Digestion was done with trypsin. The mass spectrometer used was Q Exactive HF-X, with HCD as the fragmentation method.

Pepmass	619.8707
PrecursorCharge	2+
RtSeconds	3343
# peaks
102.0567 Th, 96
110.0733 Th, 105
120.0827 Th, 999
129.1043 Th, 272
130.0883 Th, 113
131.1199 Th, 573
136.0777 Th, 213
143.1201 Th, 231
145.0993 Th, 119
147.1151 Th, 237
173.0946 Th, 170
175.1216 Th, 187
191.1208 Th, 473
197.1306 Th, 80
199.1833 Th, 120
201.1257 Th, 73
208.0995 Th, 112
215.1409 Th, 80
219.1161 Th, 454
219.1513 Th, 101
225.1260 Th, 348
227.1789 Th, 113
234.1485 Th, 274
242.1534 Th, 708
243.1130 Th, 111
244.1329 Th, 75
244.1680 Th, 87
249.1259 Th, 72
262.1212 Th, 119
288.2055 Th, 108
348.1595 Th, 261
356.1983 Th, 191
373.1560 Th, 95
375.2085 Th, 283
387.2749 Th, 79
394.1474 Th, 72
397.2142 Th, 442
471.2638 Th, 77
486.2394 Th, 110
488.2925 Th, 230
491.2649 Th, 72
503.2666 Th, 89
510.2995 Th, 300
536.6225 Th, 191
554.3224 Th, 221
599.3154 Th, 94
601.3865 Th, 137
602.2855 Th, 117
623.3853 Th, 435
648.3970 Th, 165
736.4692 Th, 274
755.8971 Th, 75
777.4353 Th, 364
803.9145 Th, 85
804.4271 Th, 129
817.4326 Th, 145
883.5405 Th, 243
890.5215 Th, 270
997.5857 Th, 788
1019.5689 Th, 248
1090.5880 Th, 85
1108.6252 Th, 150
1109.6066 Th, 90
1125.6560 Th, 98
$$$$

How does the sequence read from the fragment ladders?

Precursor m/z = 619.8707, charge = 2+, neutral mass = 1237.727 Da.

y ions, from the C-terminus, starting at water plus a proton (19.018):
y1 147.1151: +128.0973 = K
y2 234.1485: +87.0334 = S
y3 397.2142: +163.0657 = Y
y4 510.2995: +113.0853 = L/I
y5 623.3853: +113.0858 = L/I
y6 736.4692: +113.0839 = L/I
y7 883.5405: +147.0713 = F
y8 997.5857: +114.0452 = N
y9 1125.6560: +128.0703 = Q
From the end of the y ladder to the whole peptide (MH+): 113.08 = L/I

b ladder, starting at 1.007 for a proton, read from the N-terminus:
b2 242.1534: +241.1461 = possibly L/I + Q (order not shown)
b3 356.1983: +114.0449 = N
b4 503.2666: +147.0683 = F

Peptide matched to the spectrum: IQNFILLYSK, computed mass 1237.707 Da. Telling L from I takes more than these masses.

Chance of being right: 99%
Fragment assignments: y1+ 147.1151, y2+ 234.1485, y3+ 397.2142, y4+ 510.2995, y5+ 623.3853, y6+ 736.4692, y7+ 883.5405, y8+ 997.5857, y9+ 1125.6560, b2+ 242.1534, b3+ 356.1983, b4+ 503.2666, y1-H2O+ 129.1043, y1-NH3+ 130.0883, y9-NH3+ 1108.6252, y9-H2O++ 554.3224, b2-NH3+ 225.1260, b4-NH3+ 486.2394, internal IL-CO 199.1833, internal IL 227.1789, internal QN 243.1130, internal NF 262.1212, internal NFI 375.2085, internal NFIL 488.2925, F immonium 120.0827, Y immonium 136.0777
Likely co-fragmented peptide: FAEIENFVIR, 2+, precursor 619.34. Ions: y1+ 175.1216, b2+ 219.1161, y2+ 288.2055, b3+ 348.1595, y3+ 387.2749, y5+ 648.3970, y6+ 777.4353, y7+ 890.5215, y8+ 1019.5689